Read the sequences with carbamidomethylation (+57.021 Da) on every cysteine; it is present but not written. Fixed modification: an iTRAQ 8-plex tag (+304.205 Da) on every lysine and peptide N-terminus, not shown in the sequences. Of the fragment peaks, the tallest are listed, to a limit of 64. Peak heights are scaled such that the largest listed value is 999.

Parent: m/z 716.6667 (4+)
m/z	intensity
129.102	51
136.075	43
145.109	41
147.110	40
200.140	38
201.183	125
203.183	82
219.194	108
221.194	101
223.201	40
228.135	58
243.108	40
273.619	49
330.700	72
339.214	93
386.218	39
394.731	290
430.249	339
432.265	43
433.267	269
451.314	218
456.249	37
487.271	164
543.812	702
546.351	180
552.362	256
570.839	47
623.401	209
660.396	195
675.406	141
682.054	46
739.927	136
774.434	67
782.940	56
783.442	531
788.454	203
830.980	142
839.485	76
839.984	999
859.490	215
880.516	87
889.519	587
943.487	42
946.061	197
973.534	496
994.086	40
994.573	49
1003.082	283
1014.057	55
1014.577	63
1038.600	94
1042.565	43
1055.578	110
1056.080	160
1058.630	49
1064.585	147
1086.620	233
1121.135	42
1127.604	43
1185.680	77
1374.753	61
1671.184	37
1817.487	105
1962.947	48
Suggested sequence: QLNQANLVISEIRNETIATK 99%
Elemental formula: C110[13C]14H215N35[15N]2O39
Calculated monoisotopic mass: 2862.6388 Da
Mass error: -0.4 ppm
Precursor neutral mass: 2862.638 Da
Residues the ladder does not order: I12-E15
Interpreted peaks:
LN-CO internal 200.140
LN internal 228.135
NQ internal 243.108
b1 433.267
y1 451.314
b2 546.351
y2 552.362
y3 623.401
b3 660.396
y9²⁺ 675.406
y10²⁺ 739.927
y11-H2O²⁺ 774.434
y11²⁺ 783.442
b4 788.454
y12-H2O²⁺ 830.980
y12²⁺ 839.984
b5 859.490
y13-H2O²⁺ 880.516
y13²⁺ 889.519
y14²⁺ 946.061
b6 973.534
y15-H2O²⁺ 994.086
y15-NH3²⁺ 994.573
y15²⁺ 1003.082
b15²⁺ 1014.057
y16²⁺ 1038.600
b16-H2O²⁺ 1055.578
b16-NH3²⁺ 1056.080
a7 1058.630
b16²⁺ 1064.585
b7 1086.620
b17²⁺ 1121.135
b8 1185.680

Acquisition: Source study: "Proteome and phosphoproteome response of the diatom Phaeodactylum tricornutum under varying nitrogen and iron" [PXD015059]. The sample is from Phaeodactylum tricornutum. Conditions of this sample: material: cells; fraction: fraction 1. Recorded on LTQ Orbitrap Velos.